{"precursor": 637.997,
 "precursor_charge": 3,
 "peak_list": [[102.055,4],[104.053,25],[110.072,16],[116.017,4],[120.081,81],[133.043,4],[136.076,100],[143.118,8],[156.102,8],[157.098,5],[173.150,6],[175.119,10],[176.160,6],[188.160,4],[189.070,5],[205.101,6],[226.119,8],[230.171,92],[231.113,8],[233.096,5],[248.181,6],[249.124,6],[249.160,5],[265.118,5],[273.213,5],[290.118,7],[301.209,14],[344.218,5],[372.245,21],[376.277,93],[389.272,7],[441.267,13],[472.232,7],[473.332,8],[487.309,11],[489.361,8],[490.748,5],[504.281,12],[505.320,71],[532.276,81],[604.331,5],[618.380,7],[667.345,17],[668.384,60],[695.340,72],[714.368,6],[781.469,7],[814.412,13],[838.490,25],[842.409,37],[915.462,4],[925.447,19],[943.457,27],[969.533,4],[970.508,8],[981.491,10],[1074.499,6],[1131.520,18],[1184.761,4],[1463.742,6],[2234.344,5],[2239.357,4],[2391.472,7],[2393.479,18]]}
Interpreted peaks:
376.277: y1 +K[TMT6plex]
505.320: y2 +E
668.384: y3 +Y
781.469: y4 +L
838.490: y5 +G
969.533: y6 +M
301.209: b1 +[TMT6plex]-A
372.245: b2 +A
532.276: b3 +C[Carbamidomethyl]
695.340: b4 +Y
842.409: b5 +F
943.457: b6 +T
1074.499: b7 +M
1131.520: b8 +G
487.309: y2-H2O
925.447: b6-H2O
273.213: a1
504.281: a3
667.345: a4
814.412: a5
915.462: a6
189.070: internal MG
205.101: internal TM-CO
231.113: internal FT-H2O
233.096: internal TM
249.124: internal FT
290.118: internal TMG
102.055: immonium E
104.053: immonium M
120.081: immonium F
133.043: immonium C(cam)
136.076: immonium Y
230.171: tag ion
Best hit: [TMT6plex]-AAC[Carbamidomethyl]YFTMGLYEK[TMT6plex] (confidence 0.99)
Mods: a TMT 6/10/11-plex tag on the N-terminus, carbamidomethylation on C3 and a TMT 6/10/11-plex tag on K12
Elemental formula: C82[13C]8H136N16[15N]2O23S2
Theoretical neutral mass: 1910.9676 Da
Matched intensity: 81%
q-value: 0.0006
Taxon: Homo sapiens
Residues whose order the peaks leave open: none

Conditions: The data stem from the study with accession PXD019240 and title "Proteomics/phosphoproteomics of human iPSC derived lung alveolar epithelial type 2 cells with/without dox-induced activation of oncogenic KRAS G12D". Organism: Homo sapiens. Sample conditions: strain: iPSC line with NKX2-1 GFP and SFTPC tdTomato reporters; material: iPSC-derived alveolar epithelial type 2 cells; genotype: doxycycline-inducible KRAS G12D in AAVS1; extract: whole proteome; tmt mix: doxycycline vs vehicle. Cleavage enzyme: trypsin. Instrument for these spectra: Q Exactive HF-X. The peak lists were processed by MaxQuant, which moves fragments of known charge to their 1+ m/z.